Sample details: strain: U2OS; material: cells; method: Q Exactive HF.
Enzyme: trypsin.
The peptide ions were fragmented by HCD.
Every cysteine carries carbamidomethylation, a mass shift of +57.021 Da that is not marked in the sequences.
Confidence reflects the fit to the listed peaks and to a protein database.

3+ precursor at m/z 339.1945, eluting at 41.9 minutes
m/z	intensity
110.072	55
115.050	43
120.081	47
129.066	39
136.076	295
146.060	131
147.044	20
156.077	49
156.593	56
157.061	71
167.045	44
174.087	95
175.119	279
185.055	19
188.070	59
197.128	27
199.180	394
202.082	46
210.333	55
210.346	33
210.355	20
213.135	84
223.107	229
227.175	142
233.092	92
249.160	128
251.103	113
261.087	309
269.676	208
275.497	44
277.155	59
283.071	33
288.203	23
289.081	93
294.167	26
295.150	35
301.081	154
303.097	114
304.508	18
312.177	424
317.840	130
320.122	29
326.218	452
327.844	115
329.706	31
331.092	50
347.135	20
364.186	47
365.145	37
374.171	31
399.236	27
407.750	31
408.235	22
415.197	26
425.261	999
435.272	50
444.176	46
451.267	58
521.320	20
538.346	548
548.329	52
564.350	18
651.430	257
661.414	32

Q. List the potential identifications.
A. NSYLILHR - 99%

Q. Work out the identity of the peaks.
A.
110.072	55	imm. H
115.050	43	?
120.081	47	?
129.066	39	?
136.076	295	imm. Y
146.060	131	?
147.044	20	?
156.077	49	?
156.593	56	y2++
157.061	71	?
167.045	44	?
174.087	95	a2
175.119	279	y1
185.055	19	b2-NH3
188.070	59	?
197.128	27	?
199.180	394	int LI-CO
202.082	46	b2
210.333	55	?
210.346	33	?
210.355	20	?
213.135	84	y3++
223.107	229	int SY-CO
227.175	142	int LI
233.092	92	int SY-H2O
249.160	128	int YL-CO
251.103	113	int SY
261.087	309	?
269.676	208	y4++
275.497	44	?
277.155	59	int YL
283.071	33	?
288.203	23	?
289.081	93	?
294.167	26	y2-H2O
295.150	35	y2-NH3
301.081	154	?
303.097	114	?
304.508	18	?
312.177	424	y2
317.840	130	?
320.122	29	?
326.218	452	y5++
327.844	115	?
329.706	31	?
331.092	50	?
347.135	20	b3-H2O
364.186	47	int SYL
365.145	37	b3
374.171	31	?
399.236	27	y6-NH3++
407.750	31	y6++
408.235	22	y3-NH3
415.197	26	?
425.261	999	y3
435.272	50	?
444.176	46	?
451.267	58	y7++
521.320	20	y4-NH3
538.346	548	y4
548.329	52	?
564.350	18	?
651.430	257	y5
661.414	32	?